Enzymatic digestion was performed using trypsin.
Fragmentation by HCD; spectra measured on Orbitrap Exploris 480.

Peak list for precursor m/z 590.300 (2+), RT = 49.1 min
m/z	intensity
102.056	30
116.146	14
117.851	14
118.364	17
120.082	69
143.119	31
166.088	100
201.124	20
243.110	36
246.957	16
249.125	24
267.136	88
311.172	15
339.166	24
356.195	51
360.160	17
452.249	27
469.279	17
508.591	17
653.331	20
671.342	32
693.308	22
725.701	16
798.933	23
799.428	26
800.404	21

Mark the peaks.
166.088: y1, 267.136: y2, 243.110: b2, 356.195: b3, 469.279: b4, 671.342: b6, 249.125: y2-H2O, 693.308: y6-H2O, 339.166: b3-NH3, 452.249: b4-NH3, 653.331: b6-H2O, 201.124: internal LS, 102.056: imm. E, 120.082: imm. F

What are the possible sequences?
* QNILSDLETF	0.99